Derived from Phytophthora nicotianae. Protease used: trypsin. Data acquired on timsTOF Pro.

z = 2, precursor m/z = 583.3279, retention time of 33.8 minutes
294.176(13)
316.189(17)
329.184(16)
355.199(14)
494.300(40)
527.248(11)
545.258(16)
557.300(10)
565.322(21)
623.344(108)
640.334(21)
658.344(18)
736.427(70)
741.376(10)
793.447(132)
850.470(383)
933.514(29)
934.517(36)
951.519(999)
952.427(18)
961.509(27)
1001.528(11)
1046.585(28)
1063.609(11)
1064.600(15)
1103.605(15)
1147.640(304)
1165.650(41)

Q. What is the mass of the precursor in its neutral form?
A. Neutral mass: 1164.641 Da; formula: (m/z − 1.00728) × 2.

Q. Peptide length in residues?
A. The peptide has 11 residues.

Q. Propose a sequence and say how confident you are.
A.
* TLTGGIESLFK [0.99]

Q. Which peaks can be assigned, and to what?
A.
494.300 → y4+
623.344 → y5+
736.427 → y6+
793.447 → y7+
850.470 → y8+
951.519 → y9+
1064.600 → y10+
316.189 → b3+
933.514 → y9-H2O+
1046.585 → y10-H2O+
355.199 → b4-H2O+
741.376 → b8-H2O+
1001.528 → b10-H2O+
1165.650 → precursor+
329.184 → LTGG internal

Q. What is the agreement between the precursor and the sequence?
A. We calculate m/z 583.3268, so the error is +1.9 ppm.

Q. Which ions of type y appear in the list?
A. y4, y5, y6, y7, y8, y9 and y10.